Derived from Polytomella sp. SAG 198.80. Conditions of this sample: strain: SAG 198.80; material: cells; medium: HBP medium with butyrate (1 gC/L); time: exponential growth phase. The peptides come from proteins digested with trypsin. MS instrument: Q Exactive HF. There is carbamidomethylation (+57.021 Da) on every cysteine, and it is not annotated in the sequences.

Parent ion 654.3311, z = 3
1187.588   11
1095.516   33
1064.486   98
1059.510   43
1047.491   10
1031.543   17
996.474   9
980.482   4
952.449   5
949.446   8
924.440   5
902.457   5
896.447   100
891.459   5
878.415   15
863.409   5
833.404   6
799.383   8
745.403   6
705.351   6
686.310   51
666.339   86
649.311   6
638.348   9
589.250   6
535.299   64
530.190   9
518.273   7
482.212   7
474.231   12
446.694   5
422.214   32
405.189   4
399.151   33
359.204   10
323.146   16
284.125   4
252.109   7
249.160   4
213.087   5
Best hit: IAEAFGANKYPLPDDSPR
Posterior probability: 99%
PTMs: none
Calculated mass: 1959.9690 Da
Mass error: +1.2 ppm
Backbone bonds with an ion: 9 of 17
From protein: V-type proton ATPase subunit a (PPAR00522_LOCUS17434, A0A7S0VAI9)
Location: 263-280
Observed mass: 1959.971 Da
Order not shown by the fragments: A2-N8, S16-R18
Ions assigned: 359.204 y3, 474.231 y4, 589.250 y5, 686.310 y6, 799.383 y7, 896.447 y8, 1059.510 y9, 1187.588 y10, 924.440 y17^2, 902.457 b9, 638.348 b12^2